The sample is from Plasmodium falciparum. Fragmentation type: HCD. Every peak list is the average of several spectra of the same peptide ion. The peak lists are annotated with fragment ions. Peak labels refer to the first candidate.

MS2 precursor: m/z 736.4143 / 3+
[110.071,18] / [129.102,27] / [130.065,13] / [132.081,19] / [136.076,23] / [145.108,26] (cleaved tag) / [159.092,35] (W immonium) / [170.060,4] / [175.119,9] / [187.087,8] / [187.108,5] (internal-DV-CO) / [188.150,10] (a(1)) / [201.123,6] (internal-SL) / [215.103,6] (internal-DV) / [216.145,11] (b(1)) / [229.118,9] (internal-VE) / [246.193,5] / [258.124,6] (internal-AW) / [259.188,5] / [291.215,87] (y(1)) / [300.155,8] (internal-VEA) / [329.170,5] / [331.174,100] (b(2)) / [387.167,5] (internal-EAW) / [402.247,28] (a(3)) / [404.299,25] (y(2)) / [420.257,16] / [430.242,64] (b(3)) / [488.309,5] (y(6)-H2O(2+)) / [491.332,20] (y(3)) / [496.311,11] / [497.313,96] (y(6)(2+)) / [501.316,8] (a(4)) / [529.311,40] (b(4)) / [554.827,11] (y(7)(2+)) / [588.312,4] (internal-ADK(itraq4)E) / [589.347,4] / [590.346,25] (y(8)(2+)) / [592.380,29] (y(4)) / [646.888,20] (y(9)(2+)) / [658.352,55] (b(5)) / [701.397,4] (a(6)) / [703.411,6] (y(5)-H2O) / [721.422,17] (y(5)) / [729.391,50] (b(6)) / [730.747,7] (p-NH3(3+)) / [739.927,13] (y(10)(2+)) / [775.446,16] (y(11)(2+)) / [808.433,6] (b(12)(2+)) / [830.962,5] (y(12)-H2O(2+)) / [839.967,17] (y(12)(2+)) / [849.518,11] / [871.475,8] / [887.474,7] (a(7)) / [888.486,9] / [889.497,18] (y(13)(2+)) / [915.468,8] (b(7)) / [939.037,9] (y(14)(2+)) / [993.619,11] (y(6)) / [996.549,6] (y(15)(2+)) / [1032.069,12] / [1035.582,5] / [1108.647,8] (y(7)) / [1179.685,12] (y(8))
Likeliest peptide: (itraq4)-ADVVEAWIADK(itraq4)ETSLK(itraq4)
Chance of being right: 99%
Calculated monoisotopic mass: 2206.2211 Da
Explained intensity: 82%
Cleavages seen: 15 of 15
Order not shown by the fragments: none